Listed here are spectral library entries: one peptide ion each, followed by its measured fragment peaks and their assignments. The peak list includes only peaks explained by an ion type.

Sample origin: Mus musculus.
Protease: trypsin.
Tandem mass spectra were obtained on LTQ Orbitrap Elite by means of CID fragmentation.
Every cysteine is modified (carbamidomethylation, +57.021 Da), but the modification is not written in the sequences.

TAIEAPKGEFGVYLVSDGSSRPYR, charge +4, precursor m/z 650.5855
249.161 19 int YL-CO
277.156 30 int YL
286.177 62 b_3
383.205 15 y_6++
411.717 62 y_7++
415.220 56 b_4
467.238 127 y_12+++
469.229 130 y_8++
486.256 84 b_5
500.260 15 y_13+++
512.746 305 y_9++
551.282 50 b_11++
562.280 748 y_10++
568.291 24 y_15+++
568.624 29 y_15+++ M+1
591.814 17 b_12-H2O++
600.818 267 b_12++
607.566 309 y_22++++
607.815 313 y_22++++ M+1
608.065 410 y_22++++ M+2
616.315 18 int PKGEFG
618.822 498 y_11++
673.347 23 b_13-H2O++
682.350 244 b_13++
700.353 782 y_12++
705.362 118 y_19+++
729.042 192 y_20+++
738.891 204 b_14++
749.894 39 y_13++
772.055 618 y_21+++
778.394 63 y_14++
788.425 86 b_15++
804.416 16 y_7-H2O
809.750 999 y_22+++
831.948 49 b_16++
833.430 41 y_23+++
897.469 35 b_9
1044.542 27 b_10
1101.559 114 b_11
1200.627 136 b_12
Posterior probability: 99%